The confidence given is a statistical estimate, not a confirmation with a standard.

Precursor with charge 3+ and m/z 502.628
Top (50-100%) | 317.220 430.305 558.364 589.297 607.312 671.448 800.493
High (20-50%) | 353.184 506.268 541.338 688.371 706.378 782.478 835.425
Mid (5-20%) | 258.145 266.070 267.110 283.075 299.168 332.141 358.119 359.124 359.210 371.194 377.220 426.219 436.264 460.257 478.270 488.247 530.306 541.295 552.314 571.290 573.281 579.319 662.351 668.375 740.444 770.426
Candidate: KFTETVELQIGLK (99%)
Molecular formula: C69H116N16O21
Bonds covered: 8 of 12
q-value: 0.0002
Order taken from the database: K1-T3, G11-K13
Annotation: b5-H2O at 589.297, y6 at 671.448, y7 at 800.493, b5 at 607.312, y4 at 430.305, y5 at 558.364, y3 at 317.220, y5-NH3 at 541.338, b6 at 706.378, b6-H2O at 688.371, int(ELQ-H2O) at 353.184, y7-H2O at 782.478, b4 at 506.268, b7 at 835.425, a5 at 579.319, a4 at 478.270, int(ELQ) at 371.194, b3-H2O at 359.210, b3 at 377.220

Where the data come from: The biological material was derived from Hordeum vulgare. Formaldehyde-fixed flow-sorted chromosomes were decrosslinked by heat, DNA digested by nuclease, proteins digested with trypsin in-gel or in-solution, peptides fractionated by SCX or reversed-phase microgradient, then nanoLC-MS/MS on a maXis UHR-Q-TOF, top-5 data-dependent CID. Experimental condition: strain: Morex. The digestion used trypsin. What were the spectra measured on? maXis.